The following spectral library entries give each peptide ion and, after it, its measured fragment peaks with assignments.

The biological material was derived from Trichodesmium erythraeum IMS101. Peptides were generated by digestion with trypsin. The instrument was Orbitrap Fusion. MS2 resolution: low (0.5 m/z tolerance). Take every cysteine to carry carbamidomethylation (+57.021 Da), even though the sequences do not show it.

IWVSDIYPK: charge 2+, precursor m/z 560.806
128.92	13	?
130.24	24	?
132.03	15	?
136.07	100	imm. Y
141.18	56	?
147.11	33	y1
159.08	16	imm. W
175.09	20	?
176.13	13	?
183.16	14	?
187.08	20	?
195.11	41	?
197.13	38	?
201.15	14	?
223.14	15	?
226.21	12	y2-H2O
227.12	16	y2-NH3
244.13	84	y2
272.14	41	a2
273.18	13	?
283.17	23	?
300.12	34	b2
302.12	23	?
309.11	18	?
316.09	27	?
357.20	18	?
387.23	12	?
389.21	12	y3-H2O
407.22	43	y3
413.15	12	?
415.24	18	?
429.04	13	?
432.14	16	?
479.24	14	?
514.18	12	?
520.29	33	y4
533.18	14	?
550.26	19	?
558.31	15	?
571.27	16	?
580.24	14	?
590.26	13	?
601.25	14	b5
606.22	16	?
623.40	12	?
626.37	12	?
663.29	23	?
678.31	27	?
679.43	12	?
686.27	13	?
710.48	17	?
722.32	36	y6
736.40	14	?
753.35	12	?
811.40	19	?
812.48	40	?
813.47	46	?
814.46	17	?
815.40	12	?
821.44	67	y7
822.44	24	y7 isotope
925.53	30	?
926.49	26	?
1007.49	27	y8
Probability: 0.99

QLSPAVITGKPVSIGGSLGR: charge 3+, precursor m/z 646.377
129.09	17	?
136.12	4	?
141.09	4	?
169.16	15	?
185.14	5	?
186.12	11	?
196.19	5	?
197.14	14	?
214.24	13	?
215.21	4	?
224.13	6	b2-H2O
225.15	5	?
242.15	10	b2
256.13	8	?
268.18	12	?
284.16	4	?
287.19	8	?
311.18	8	b3-H2O
312.15	4	?
327.19	6	y3-H2O
329.19	7	b3
353.17	4	?
355.23	9	b7^2
381.27	5	?
409.22	7	b4-NH3
452.28	4	?
468.30	4	?
480.18	10	b5-NH3
489.29	5	y5
546.29	25	y6
547.28	6	y6 isotope
551.28	4	?
578.33	12	b6-H2O
579.30	7	?
596.39	4	?
614.83	8	y13^2
615.35	6	?
640.53	5	?
659.37	7	y7
671.38	7	y14^2
671.85	4	?
691.42	6	b7-H2O
720.91	5	?
721.41	8	y15^2
746.43	31	y8
747.40	9	y8 isotope
756.41	5	y16^2
804.95	8	y17^2
805.49	9	?
845.48	7	y9
848.43	7	?
848.97	7	y18^2
849.47	4	?
942.54	100	y10
943.53	48	y10 isotope
944.51	6	?
977.55	4	b10-H2O
1070.55	5	y11
1127.59	15	y12
1128.58	8	y12 isotope
1228.65	20	y13
1229.64	12	y13 isotope
1341.79	8	y14
1342.78	5	y14 isotope
Probability: 0.99